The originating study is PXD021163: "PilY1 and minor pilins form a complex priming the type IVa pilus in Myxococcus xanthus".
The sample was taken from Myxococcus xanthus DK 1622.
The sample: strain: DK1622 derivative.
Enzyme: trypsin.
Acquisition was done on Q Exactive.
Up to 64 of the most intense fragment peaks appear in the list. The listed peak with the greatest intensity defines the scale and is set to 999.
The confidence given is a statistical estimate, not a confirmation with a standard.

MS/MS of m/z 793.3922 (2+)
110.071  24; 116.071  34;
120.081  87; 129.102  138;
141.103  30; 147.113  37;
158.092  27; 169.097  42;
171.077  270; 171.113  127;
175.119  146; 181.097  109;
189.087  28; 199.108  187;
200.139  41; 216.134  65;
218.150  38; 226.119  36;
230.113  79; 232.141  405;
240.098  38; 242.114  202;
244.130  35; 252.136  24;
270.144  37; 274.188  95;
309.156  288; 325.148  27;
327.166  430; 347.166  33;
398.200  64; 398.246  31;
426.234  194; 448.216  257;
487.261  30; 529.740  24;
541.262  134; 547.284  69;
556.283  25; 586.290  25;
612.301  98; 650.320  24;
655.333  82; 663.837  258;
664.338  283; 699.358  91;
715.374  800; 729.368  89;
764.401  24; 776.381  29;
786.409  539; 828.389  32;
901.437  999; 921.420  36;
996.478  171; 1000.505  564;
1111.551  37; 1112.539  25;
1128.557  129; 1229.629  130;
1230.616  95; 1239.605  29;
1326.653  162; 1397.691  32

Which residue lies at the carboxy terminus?
Arginine, symbol R.

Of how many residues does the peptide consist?
16 residues in total.

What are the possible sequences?
1. STAPTQVDAPAVTDGR - 99%

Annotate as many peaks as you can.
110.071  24 ?; 116.071  34 ?;
120.081  87 ?; 129.102  138 ?;
141.103  30 int. AP-CO; 147.113  37 ?;
158.092  27 y1-NH3; 169.097  42 int. AP;
171.077  270 b2-H2O; 171.113  127 int. AV;
175.119  146 y1; 181.097  109 int. PT-H2O;
189.087  28 b2; 199.108  187 int. PT;
200.139  41 ?; 216.134  65 ?;
218.150  38 ?; 226.119  36 ?;
230.113  79 int. TQ; 232.141  405 y2;
240.098  38 ?; 242.114  202 b3-H2O;
244.130  35 ?; 252.136  24 int. TAP-H2O;
270.144  37 int. TAP; 274.188  95 ?;
309.156  288 int. PTQ-H2O; 325.148  27 ?;
327.166  430 int. PTQ; 347.166  33 y3;
398.200  64 int. APTQ; 398.246  31 ?;
426.234  194 int. PTQV; 448.216  257 y4;
487.261  30 ?; 529.740  24 ?;
541.262  134 int. PTQVD; 547.284  69 y5;
556.283  25 ?; 586.290  25 b6;
612.301  98 int. PTQVDA; 650.320  24 ?;
655.333  82 y13-NH3^2+; 663.837  258 y13^2+;
664.338  283 y13^2+ 13C; 699.358  91 y14^2+;
715.374  800 y7; 729.368  89 ?;
764.401  24 ?; 776.381  29 ?;
786.409  539 y8; 828.389  32 ?;
901.437  999 y9; 921.420  36 ?;
996.478  171 ?; 1000.505  564 y10;
1111.551  37 y11-NH3; 1112.539  25 ?;
1128.557  129 y11; 1229.629  130 y12;
1230.616  95 ?; 1239.605  29 b13;
1326.653  162 y13; 1397.691  32 y14